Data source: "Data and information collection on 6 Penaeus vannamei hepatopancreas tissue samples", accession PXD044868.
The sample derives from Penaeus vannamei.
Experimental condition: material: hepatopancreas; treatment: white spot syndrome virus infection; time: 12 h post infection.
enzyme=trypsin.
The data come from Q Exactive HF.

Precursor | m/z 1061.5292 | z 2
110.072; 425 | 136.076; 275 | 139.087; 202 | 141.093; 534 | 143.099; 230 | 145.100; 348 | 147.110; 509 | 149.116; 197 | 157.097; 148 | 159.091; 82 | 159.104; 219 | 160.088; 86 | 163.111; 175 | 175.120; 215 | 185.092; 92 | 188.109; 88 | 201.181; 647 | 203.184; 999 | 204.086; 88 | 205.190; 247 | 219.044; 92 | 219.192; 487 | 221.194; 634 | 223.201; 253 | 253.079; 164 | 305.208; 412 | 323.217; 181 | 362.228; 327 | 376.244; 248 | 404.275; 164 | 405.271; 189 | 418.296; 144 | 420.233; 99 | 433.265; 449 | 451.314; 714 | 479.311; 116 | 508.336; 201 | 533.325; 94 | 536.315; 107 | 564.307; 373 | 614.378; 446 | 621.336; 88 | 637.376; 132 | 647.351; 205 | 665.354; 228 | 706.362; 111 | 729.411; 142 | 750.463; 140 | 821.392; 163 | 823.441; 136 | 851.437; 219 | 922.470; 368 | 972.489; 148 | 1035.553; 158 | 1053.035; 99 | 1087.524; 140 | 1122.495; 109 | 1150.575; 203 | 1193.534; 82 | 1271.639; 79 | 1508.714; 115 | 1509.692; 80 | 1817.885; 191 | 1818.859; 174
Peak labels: y_1 at 451.314 | b_2 at 433.265 | y_2 at 614.378 | b_3 at 564.307 | b_6 at 922.470 | b_1 at 362.228 | imm. Y at 136.076 | b_4 at 665.354 | b_5 at 851.437 | b_4-H2O at 647.351 | b_8 at 1150.575 | a_2 at 405.271 | b_7 at 1035.553 | y_5 at 972.489 | y_3 at 729.411 | y_6 at 1087.524 | a_5 at 823.441 | b_11 at 1508.714 | a_3 at 536.315 | prec-NH3 2+ at 1053.035 | imm. W at 159.091 | y_8 at 1271.639
Peptide: [iTRAQ8plex]-GAMTWAIDQDDYK[iTRAQ8plex], fairly high, 90%
Modifications: an iTRAQ 8-plex tag on the N-terminus and an iTRAQ 8-plex tag on K13
Elemental formula: C80[13C]14H144N22[15N]2O29S
Calculated mass: 2121.0662 Da
Backbone bonds with an ion: 11 of 12
Protein match: Chitinase 1 (C7M84_004890, A0A3R7MAG0)
Species: Penaeus vannamei
Order not shown by the fragments: Q9-D10